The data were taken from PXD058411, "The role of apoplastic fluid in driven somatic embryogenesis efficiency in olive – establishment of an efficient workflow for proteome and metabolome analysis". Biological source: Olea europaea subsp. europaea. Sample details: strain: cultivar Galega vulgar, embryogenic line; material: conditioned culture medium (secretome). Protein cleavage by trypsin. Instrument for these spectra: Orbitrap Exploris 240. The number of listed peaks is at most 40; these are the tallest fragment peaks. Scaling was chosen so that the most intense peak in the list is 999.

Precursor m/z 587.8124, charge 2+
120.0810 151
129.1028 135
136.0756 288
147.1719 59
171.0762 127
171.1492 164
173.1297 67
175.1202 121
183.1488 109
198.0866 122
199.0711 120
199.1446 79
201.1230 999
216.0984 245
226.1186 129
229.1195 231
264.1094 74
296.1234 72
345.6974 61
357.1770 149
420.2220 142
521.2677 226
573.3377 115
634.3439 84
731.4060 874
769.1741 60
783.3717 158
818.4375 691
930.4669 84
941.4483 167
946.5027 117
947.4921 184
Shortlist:
1) DLQSPITSGTR: strong
Modified residues: none
Chemical formula: C48H83N15O19
Monoisotopic mass: 1173.5990 Da
Precursor error: +9.6 ppm
Matched intensity: 62%
Bond coverage: 7 of 10
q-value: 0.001
Source protein: ASPARTIC PROTEASE IN GUARD CELL 1-like (OLEA9_A087094, A0A8S0S7R2)
Protein positions: 131-141
Order taken from the database: D1-L2, S8-T10
Ions assigned:
m/z 175.1202: y1
m/z 420.2220: y4
m/z 521.2677: y5
m/z 634.3439: y6
m/z 731.4060: y7
m/z 818.4375: y8
m/z 946.5027: y9
m/z 229.1195: b2
m/z 357.1770: b3
m/z 201.1230: a2
m/z 198.0866: internal-QS-H2O
m/z 216.0984: internal-QS